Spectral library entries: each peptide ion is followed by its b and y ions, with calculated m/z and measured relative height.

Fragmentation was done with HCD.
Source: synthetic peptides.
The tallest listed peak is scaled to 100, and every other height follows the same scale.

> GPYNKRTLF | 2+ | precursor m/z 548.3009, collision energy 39
mz: 155.08, int: 73 (b2)
mz: 166.09, int: 14 (y1)
mz: 279.17, int: 3 (y2)
mz: 318.14, int: 8 (b3)
mz: 358.70, int: 3 (b6 2+)
mz: 471.26, int: 4 (y7 2+)
mz: 519.79, int: 15 (y8 2+)
mz: 536.32, int: 23 (y4)
mz: 664.41, int: 38 (y5)
mz: 716.38, int: 6 (b6)
mz: 778.46, int: 99 (y6)
mz: 817.43, int: 4 (b7)
mz: 941.52, int: 100 (y7)

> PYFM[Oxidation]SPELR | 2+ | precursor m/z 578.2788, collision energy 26
mz: 175.12, int: 8 (y1)
mz: 261.12, int: 59 (b2)
mz: 288.20, int: 13 (y2)
mz: 374.69, int: 2 (y6 2+)
mz: 408.19, int: 18 (b3)
mz: 448.22, int: 15 (y7 2+)
mz: 514.30, int: 23 (y4)
mz: 529.75, int: 16 (y8 2+)
mz: 555.23, int: 16 (b4)
mz: 601.33, int: 41 (y5)
mz: 642.26, int: 7 (b5)
mz: 748.37, int: 36 (y6)
mz: 868.35, int: 6 (b7)
mz: 895.43, int: 100 (y7)
mz: 1058.50, int: 31 (y8)

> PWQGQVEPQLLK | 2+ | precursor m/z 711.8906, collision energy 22
mz: 147.11, int: 13 (y1)
mz: 260.20, int: 16 (y2)
mz: 284.14, int: 100 (b2)
mz: 373.28, int: 7 (y3)
mz: 412.20, int: 69 (b3)
mz: 469.22, int: 10 (b4)
mz: 501.34, int: 1 (y4)
mz: 570.32, int: 13 (y10 2+)
mz: 597.28, int: 20 (b5)
mz: 598.39, int: 58 (y5)
mz: 663.36, int: 34 (y11 2+)
mz: 696.35, int: 30 (b6)
mz: 727.43, int: 38 (y6)
mz: 825.39, int: 36 (b7)
mz: 954.56, int: 12 (y8)
mz: 1011.58, int: 70 (y9)
mz: 1050.50, int: 7 (b9)
mz: 1139.64, int: 68 (y10)
mz: 1163.58, int: 10 (b10)
mz: 1276.67, int: 10 (b11)
mz: 1325.72, int: 3 (y11)

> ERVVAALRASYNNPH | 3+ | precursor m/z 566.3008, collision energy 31
mz: 156.08, int: 11 (y1)
mz: 253.13, int: 33 (y2)
mz: 527.31, int: 4 (b10 2+)
mz: 608.84, int: 7 (b11 2+)
mz: 665.86, int: 30 (b12 2+)
mz: 722.89, int: 100 (b13 2+)

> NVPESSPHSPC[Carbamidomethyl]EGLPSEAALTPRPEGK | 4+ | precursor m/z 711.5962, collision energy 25
mz: 204.13, int: 1 (y2)
mz: 214.12, int: 20 (b2)
mz: 451.58, int: 3 (y13 3+)
mz: 636.99, int: 3 (y18 3+)
mz: 666.00, int: 1 (y19 3+)
mz: 676.86, int: 14 (y13 2+)
mz: 683.38, int: 6 (y6)
mz: 711.68, int: 3 (y20 3+)
mz: 784.43, int: 4 (y7)
mz: 802.06, int: 4 (y23 3+)
mz: 845.07, int: 1 (y24 3+)
mz: 877.42, int: 100 (y25 3+)
mz: 897.52, int: 3 (y8)
mz: 954.98, int: 3 (y18 2+)
mz: 968.55, int: 1 (y9)
mz: 1352.72, int: 1 (y13)

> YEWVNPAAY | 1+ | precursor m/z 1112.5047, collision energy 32
mz: 182.08, int: 14 (y1)
mz: 253.12, int: 23 (y2)
mz: 293.11, int: 94 (b2)
mz: 324.16, int: 9 (y3)
mz: 421.21, int: 94 (y4)
mz: 479.19, int: 100 (b3)
mz: 535.25, int: 13 (y5)
mz: 578.26, int: 22 (b4)
mz: 692.30, int: 8 (b5)
mz: 789.36, int: 3 (b6)
mz: 860.39, int: 2 (b7)
mz: 931.43, int: 2 (b8)

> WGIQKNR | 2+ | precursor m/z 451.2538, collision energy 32
mz: 175.12, int: 46 (y1)
mz: 244.11, int: 32 (b2)
mz: 273.16, int: 4 (y4 2+)
mz: 289.16, int: 25 (y2)
mz: 329.70, int: 7 (y5 2+)
mz: 357.19, int: 6 (b3)
mz: 358.21, int: 19 (y6 2+)
mz: 417.26, int: 32 (y3)
mz: 545.32, int: 83 (y4)
mz: 658.40, int: 27 (y5)
mz: 715.42, int: 100 (y6)

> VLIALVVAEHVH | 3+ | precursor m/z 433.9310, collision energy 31
mz: 156.08, int: 56 (y1)
mz: 213.16, int: 70 (b2)
mz: 255.15, int: 9 (y2)
mz: 296.65, int: 4 (y5 2+)
mz: 326.24, int: 8 (b3)
mz: 346.18, int: 10 (y6 2+)
mz: 392.20, int: 27 (y3)
mz: 395.71, int: 20 (y7 2+)
mz: 397.28, int: 29 (b4)
mz: 452.26, int: 12 (y8 2+)
mz: 487.77, int: 13 (y9 2+)
mz: 510.36, int: 8 (b5)
mz: 521.25, int: 15 (y4)
mz: 544.32, int: 4 (y10 2+)
mz: 592.28, int: 78 (y5)
mz: 691.35, int: 100 (y6)
mz: 790.42, int: 52 (y7)
mz: 903.50, int: 18 (y8)
mz: 974.54, int: 19 (y9)

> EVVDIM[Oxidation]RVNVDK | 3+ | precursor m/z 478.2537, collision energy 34
mz: 147.11, int: 50 (y1)
mz: 229.12, int: 19 (b2)
mz: 262.14, int: 48 (y2)
mz: 328.19, int: 2 (b3)
mz: 361.21, int: 9 (y3)
mz: 365.71, int: 5 (y6 2+)
mz: 439.23, int: 18 (y7 2+)
mz: 475.25, int: 9 (y4)
mz: 495.77, int: 51 (y8 2+)
mz: 553.29, int: 100 (y9 2+)
mz: 574.32, int: 5 (y5)
mz: 602.82, int: 44 (y10 2+)
mz: 652.36, int: 2 (y11 2+)
mz: 730.42, int: 9 (y6)
mz: 859.43, int: 2 (b7)
mz: 877.46, int: 7 (y7)
mz: 990.54, int: 3 (y8)
mz: 1105.57, int: 4 (y9)